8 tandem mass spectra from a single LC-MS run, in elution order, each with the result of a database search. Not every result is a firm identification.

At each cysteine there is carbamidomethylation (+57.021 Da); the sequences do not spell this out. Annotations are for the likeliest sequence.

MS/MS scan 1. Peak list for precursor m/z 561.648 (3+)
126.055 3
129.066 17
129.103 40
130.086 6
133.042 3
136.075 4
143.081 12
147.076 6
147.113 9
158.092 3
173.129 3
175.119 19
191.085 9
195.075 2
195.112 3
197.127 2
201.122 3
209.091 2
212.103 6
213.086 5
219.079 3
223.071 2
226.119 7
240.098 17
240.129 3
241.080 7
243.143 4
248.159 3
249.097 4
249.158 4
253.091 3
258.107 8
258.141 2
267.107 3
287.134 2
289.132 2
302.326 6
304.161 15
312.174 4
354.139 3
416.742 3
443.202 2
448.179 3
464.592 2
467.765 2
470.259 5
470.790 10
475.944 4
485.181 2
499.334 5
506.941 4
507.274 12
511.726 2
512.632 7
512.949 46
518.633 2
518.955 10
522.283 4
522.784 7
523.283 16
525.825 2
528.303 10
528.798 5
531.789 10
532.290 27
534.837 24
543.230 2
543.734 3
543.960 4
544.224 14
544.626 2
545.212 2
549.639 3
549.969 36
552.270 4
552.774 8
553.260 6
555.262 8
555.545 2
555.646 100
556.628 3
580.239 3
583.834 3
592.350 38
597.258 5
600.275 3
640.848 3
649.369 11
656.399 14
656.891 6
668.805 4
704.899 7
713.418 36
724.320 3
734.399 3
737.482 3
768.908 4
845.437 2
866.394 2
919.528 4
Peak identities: y1-18 = 129.103, y1-17 = 130.086, y1 = 147.113, b2-18 = 240.098, b2-17 = 241.080, b2 = 258.107, b3-18 = 354.139, y4 = 499.334, y13^3 = 518.633, y9-18^2 = 525.825, y9^2 = 534.837, p-18^3 = 555.646, y10-17^2 = 583.834, y10^2 = 592.350, b5-18 = 597.258, y11^2 = 656.399, y12-17^2 = 704.899, y12^2 = 713.418, y6-17 = 737.482, b13^2 = 768.908
Suggested sequence: EQNKDQSVVRPVRK
ID confidence: 0.90
Next best: none
Mods: none; Elemental formula: C70H123N25O23; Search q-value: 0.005

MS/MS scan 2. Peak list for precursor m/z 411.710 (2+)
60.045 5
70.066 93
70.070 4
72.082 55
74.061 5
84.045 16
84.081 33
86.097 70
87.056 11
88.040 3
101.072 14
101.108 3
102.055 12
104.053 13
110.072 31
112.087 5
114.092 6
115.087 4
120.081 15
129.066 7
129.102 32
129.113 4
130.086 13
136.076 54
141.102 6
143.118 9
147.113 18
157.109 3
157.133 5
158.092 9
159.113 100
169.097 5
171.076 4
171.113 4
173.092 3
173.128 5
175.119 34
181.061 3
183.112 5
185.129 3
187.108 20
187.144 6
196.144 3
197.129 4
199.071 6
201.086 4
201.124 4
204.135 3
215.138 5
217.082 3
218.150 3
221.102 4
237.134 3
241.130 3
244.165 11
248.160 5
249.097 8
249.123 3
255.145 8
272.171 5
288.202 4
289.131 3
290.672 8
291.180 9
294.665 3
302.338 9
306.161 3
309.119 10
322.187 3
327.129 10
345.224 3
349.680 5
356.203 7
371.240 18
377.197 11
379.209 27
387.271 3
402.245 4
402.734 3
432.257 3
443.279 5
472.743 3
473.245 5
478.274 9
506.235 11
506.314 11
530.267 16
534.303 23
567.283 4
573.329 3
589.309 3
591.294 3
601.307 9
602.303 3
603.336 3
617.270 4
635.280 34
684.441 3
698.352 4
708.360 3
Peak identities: S immonium = 60.045, V immonium = 72.082, E-18 immonium = 84.045, Q immonium = 101.072, a1 = 102.055, R-17 immonium = 112.087, F immonium = 120.081, R immonium = 129.113, y1-18 = 157.109, y1-17 = 158.092, y1 = 175.119, b2-18 = 199.071, b2 = 217.082, y2 = 322.187, b3-18 = 327.129, y3 = 379.209, y4 = 478.274, y5-17 = 589.309
Suggested sequence: ESQVGFR
ID confidence: 0.80
Next best: none

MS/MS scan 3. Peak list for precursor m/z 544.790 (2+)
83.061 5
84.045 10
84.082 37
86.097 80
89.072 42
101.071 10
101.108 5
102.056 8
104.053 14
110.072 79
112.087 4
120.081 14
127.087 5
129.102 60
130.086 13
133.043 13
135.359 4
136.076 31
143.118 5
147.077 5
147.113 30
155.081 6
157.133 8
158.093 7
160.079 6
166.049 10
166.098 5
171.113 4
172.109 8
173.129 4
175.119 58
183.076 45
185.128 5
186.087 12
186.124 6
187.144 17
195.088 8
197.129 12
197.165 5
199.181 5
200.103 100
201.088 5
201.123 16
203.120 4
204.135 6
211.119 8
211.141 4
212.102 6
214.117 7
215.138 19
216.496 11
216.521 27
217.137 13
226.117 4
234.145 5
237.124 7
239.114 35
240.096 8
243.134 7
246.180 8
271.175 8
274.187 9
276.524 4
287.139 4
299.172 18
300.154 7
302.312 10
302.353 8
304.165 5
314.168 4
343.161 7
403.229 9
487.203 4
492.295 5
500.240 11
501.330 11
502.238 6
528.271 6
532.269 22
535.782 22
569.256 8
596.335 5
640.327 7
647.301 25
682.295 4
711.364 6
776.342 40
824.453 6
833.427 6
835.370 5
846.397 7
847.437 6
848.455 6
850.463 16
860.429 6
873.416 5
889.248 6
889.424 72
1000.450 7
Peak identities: K-17 immonium = 84.082, L/I immonium = 86.097, K immonium = 101.108, H immonium = 110.072, F immonium = 120.081, y1-18 = 129.102, y1-17 = 130.086, y1 = 147.113, a2 = 211.119, y2 = 234.145, b2 = 239.114, p-18^2 = 535.782, y6 = 640.327, y8 = 850.463
Suggested sequence: HTPLFSTASK
ID confidence: 0.35
Next best: none
Probably co-isolated: AQIEDEVER, charge 2, m/z 544.76; its peaks: y1 = 175.119, b2 = 200.103, y3 = 403.229, y4 = 532.269, y5 = 647.301, y6 = 776.342, y7 = 889.424

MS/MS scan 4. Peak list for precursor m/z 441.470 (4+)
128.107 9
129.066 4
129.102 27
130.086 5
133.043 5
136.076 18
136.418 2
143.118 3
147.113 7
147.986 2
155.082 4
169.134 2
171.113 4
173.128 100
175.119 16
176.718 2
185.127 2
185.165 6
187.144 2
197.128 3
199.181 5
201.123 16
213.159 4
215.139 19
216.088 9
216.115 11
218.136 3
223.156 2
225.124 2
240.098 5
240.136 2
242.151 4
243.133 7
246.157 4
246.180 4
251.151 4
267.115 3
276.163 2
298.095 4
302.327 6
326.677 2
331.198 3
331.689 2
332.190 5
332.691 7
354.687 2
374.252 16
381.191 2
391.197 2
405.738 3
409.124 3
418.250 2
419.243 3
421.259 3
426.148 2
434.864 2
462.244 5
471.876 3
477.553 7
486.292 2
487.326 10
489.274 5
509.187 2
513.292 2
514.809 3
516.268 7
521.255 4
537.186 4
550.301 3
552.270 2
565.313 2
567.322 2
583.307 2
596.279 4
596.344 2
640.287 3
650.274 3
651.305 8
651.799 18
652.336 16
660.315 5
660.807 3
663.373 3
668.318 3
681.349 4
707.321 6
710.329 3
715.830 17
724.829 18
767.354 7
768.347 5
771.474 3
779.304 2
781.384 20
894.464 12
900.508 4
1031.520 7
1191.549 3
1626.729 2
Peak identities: C(cam) immonium = 133.043, Y immonium = 136.076, a2 = 173.128, y1 = 175.119, b2 = 201.123, int. IE-28 = 215.139, int. HI-28 = 223.156, int. IE-18 = 225.124, int. IE = 243.133, y2 = 246.157, int. HI = 251.151, int. CH = 298.095, y5^2 = 326.677, y3 = 374.252, y6^2 = 391.197, y4 = 489.274, y8^2 = 516.268, y12^3 = 521.255, y9^2 = 596.279, y10-18^2 = 651.305, y10-17^2 = 651.799, y5 = 652.336, y10^2 = 660.315, y11-18^2 = 715.830, y11^2 = 724.829, y6 = 781.384, y7 = 894.464, y8 = 1031.520, y9 = 1191.549
Suggested sequence: SIIEQCHIEYDKAR isolated at M+1
ID confidence: 0.90
Next best: none
Mods: only the fixed ones; Elemental formula: C75H120N22O25S

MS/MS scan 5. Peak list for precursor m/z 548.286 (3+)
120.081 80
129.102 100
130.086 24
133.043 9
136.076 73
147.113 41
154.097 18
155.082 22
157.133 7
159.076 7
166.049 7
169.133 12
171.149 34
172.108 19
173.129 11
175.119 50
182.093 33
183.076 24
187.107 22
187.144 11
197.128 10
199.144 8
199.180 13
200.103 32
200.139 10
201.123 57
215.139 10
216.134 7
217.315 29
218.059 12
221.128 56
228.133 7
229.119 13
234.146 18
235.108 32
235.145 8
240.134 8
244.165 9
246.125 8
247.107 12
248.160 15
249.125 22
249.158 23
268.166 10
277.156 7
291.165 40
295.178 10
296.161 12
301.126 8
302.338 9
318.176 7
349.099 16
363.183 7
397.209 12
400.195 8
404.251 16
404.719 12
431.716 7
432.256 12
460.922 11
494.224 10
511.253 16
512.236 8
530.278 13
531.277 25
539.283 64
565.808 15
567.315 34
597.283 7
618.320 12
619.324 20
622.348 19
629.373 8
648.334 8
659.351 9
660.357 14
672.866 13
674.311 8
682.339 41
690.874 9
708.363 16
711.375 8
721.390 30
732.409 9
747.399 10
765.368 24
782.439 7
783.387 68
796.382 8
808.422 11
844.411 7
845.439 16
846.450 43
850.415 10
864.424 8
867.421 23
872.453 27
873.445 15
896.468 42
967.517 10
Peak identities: none
Suggested sequence: not identified
Several fragments fit a peptide of similar m/z: QALTDYLGSK, charge 2, m/z 548.29; its peaks: y1 = 147.113, b2 = 200.103, y2 = 234.146, y3 = 291.165, y4 = 404.251, y5 = 567.315, y6 = 682.339, y7 = 783.387, y8 = 896.468

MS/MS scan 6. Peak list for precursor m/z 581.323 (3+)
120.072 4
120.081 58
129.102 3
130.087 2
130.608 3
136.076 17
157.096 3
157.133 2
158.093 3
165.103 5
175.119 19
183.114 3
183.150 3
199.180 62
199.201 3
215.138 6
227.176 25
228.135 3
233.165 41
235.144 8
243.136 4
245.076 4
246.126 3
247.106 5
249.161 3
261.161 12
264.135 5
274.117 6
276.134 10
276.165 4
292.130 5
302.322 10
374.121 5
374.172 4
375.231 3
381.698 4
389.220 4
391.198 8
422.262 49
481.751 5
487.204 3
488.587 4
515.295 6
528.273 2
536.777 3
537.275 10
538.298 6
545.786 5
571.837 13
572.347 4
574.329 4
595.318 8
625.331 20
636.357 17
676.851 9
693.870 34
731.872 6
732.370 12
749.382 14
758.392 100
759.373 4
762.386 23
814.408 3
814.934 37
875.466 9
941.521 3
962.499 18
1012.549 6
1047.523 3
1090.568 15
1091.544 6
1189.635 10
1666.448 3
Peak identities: y1-17 = 158.093, y1 = 175.119, a2 = 199.180, int. LE-28 = 215.138, b2 = 227.176, int. LE = 243.136, int. ED = 245.076, int. EDE = 374.121, y8^2 = 422.262, int. LEDE = 487.204, y10^2 = 515.295, y11^2 = 571.837, y6 = 574.329, y12^2 = 636.357, y13^2 = 693.870, y14-18^2 = 749.382, y14^2 = 758.392, y15^2 = 814.934, y9-17 = 941.521, y10-17 = 1012.549
Suggested sequence: ILEDEIADLRGTVAAR
ID confidence: 0.90
Next best: none
Mods: none; Elemental formula: C74H128N22O26; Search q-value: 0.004
Probably co-isolated: LFQYVQSLHSYVTR, charge 3, m/z 580.97; its peaks: b2 = 261.161, y2 = 276.165, b3 = 389.220, y4 = 538.298, y5 = 625.331, y6 = 762.386, y8 = 962.499, y9 = 1090.568, y10 = 1189.635

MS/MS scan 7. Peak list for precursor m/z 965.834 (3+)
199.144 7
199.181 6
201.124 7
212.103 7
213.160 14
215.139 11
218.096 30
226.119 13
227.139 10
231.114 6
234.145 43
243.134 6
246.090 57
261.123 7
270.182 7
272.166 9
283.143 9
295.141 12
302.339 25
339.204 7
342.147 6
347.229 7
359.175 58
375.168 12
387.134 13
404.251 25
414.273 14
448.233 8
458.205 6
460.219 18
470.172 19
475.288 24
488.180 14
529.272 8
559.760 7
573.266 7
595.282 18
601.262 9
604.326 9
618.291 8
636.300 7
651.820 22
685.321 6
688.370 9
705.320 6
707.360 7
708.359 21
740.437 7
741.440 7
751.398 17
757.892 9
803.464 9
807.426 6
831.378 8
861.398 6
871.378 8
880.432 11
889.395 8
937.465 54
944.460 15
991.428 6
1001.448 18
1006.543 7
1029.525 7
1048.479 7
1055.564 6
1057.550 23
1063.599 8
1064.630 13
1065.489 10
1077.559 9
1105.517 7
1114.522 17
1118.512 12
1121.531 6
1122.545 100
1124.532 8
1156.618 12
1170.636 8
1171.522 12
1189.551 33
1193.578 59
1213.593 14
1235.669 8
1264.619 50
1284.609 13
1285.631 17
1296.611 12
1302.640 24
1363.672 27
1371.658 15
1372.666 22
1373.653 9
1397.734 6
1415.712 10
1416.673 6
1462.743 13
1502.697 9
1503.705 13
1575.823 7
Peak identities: none
Suggested sequence: unidentified

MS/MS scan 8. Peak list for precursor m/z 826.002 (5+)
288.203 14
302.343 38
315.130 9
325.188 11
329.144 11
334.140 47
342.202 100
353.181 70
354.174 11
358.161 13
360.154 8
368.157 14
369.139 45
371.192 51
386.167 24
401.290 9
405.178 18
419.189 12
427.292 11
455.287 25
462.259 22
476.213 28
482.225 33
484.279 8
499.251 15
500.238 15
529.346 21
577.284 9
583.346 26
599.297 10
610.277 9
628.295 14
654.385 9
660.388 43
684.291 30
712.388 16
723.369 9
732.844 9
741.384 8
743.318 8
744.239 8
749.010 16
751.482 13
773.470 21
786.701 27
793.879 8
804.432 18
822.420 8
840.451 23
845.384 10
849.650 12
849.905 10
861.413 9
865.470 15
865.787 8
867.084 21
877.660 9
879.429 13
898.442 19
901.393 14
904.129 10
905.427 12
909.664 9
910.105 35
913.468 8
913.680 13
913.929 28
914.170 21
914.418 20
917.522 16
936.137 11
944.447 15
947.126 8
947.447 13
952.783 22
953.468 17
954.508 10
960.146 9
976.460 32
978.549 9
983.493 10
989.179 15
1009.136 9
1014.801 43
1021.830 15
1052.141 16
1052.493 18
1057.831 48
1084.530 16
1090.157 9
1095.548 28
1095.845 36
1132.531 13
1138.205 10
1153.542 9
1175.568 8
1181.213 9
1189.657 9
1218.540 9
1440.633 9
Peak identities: none
Suggested sequence: no peptide assigned

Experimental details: Taxon: Giardia duodenalis assemblage B. Sample details: strain: WBC6; material: trophozoites; genotype: wild type (untransfected); medium: modified TYI-S-33. The enzyme used for digestion was trypsin. Instrument used: Q Exactive HF. Fragmentation used: HCD.